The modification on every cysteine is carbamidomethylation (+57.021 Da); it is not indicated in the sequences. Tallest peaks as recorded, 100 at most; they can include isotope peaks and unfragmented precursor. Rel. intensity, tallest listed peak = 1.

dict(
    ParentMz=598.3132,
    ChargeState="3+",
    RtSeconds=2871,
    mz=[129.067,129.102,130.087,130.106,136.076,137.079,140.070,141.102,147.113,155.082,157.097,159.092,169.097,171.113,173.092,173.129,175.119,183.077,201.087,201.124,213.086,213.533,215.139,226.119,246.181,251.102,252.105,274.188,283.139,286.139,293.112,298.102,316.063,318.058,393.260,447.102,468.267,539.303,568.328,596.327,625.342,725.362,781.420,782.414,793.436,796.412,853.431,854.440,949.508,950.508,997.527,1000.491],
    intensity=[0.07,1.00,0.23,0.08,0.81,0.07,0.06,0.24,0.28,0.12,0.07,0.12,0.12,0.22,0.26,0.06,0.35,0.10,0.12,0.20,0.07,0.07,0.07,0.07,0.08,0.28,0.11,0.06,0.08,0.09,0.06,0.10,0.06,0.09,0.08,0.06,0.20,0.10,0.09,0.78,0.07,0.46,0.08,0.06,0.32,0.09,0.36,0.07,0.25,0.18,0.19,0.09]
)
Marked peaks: 171.113 b2, 175.119 y1, 226.119 GPA internal, 274.188 y2, 468.267 y4, 539.303 y5, 568.328 b5, 596.327 y6, 625.342 b6, 725.362 y7, 793.436 b8, 796.412 y8, 853.431 y9, 854.440 y9 iso1, 997.527 b10, 1000.491 y10
Best hit: VALHFGPAFGAEGAGHVR (almost certain, 99%)
Chemical formula: C82H121N25O21 | Monoisotopic mass: 1791.9169 Da | Mass error: +0.5 ppm | Explained intensity: 37% | Bond coverage: 12 of 17 | Observed mass: 1791.918 Da | Residues the ladder does not order: V1-A2, L3-F5, P7-A8, G15-H16

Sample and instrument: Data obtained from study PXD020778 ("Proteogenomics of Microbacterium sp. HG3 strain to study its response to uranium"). Species sampled: Microbacterium sp. The sample: strain: HG3. The peptides result from digestion with trypsin. What were the spectra measured on? Q Exactive HF.